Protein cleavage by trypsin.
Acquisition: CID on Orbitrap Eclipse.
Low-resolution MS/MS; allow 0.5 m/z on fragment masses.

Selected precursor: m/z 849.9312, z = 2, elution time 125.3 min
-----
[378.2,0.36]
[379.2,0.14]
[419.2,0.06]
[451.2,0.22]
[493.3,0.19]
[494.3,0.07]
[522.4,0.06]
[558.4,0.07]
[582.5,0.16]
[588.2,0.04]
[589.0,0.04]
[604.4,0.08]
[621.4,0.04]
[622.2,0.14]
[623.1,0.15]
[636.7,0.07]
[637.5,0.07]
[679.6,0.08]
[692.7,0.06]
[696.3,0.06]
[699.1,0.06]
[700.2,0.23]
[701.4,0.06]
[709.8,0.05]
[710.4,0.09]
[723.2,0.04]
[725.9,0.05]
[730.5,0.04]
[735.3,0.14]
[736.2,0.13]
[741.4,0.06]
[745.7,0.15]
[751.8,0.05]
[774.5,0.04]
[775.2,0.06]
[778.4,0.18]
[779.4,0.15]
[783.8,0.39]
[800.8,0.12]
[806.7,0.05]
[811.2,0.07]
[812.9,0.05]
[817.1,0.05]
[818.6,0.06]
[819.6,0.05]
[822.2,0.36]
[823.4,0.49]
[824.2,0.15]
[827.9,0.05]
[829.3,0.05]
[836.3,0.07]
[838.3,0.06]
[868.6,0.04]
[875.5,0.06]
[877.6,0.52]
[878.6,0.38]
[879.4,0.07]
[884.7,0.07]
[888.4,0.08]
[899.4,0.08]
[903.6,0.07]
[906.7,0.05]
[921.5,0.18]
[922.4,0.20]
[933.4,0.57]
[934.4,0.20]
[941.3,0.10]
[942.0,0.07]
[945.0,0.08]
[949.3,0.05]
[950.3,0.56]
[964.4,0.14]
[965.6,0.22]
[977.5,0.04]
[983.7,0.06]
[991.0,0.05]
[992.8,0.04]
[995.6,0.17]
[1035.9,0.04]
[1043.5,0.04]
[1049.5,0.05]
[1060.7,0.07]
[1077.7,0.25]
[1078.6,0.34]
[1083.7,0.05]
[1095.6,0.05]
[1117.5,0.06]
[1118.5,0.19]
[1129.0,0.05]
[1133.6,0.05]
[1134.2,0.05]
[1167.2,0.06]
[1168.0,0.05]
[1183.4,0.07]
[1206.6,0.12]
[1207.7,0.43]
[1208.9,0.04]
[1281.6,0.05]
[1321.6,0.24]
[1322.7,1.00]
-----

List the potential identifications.
(+304.21)-NYPVVSIEDPFD (secure, 99%)

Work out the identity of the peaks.
877.6 b5 | 378.2 y3 | 822.2 y7 | 1077.7 b7 | 1321.6 b9 | 493.3 y4 | 921.5 y8 | 778.4 b4 | 582.5 b2 | 964.4 b6 | 622.2 y5 | 735.3 y6 | 1206.6 b8 | 494.3 y4 iso1 | 1060.7 b7-NH3 | 1117.5 y10 | 419.2 b1

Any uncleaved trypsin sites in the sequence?
Missed sites: 0.